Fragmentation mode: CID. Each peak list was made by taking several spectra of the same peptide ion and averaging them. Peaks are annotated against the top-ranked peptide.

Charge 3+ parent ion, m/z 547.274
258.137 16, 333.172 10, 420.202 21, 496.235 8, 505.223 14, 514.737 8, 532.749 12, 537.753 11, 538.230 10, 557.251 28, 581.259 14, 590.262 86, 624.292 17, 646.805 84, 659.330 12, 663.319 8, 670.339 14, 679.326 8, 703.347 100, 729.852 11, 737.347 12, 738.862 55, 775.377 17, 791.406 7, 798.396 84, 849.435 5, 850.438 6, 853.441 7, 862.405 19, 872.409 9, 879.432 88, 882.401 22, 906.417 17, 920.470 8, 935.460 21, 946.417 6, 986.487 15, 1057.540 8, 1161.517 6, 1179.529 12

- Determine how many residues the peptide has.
  Residues: 15.

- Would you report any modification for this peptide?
  No modifications to list.

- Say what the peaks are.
  333.172: y3
420.202: y4
557.251: y5
670.339: y6
798.396: y8
935.460: y9
532.749: y10^2
1179.529: y11
590.262: y11^2
646.805: y12^2
703.347: y13^2
738.862: y14^2
1161.517: y11-H2O
581.259: y11-H2O^2
729.852: y14-H2O^2

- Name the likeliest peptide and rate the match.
  YALIDEHGAIHSEGK [almost certain, 99%]

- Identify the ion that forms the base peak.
  The signal at m/z 703.347 is annotated y13^2: the last 13 residues (LIDEHGAIHSEGK), charge 2+.

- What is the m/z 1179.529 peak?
  The ion at m/z 1179.529 is y11, corresponding to the last 11 residues (DEHGAIHSEGK), charge 1+.

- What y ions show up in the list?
  y3, y4, y5, y6, y8, y9, y10, y11, y12, y13 and y14.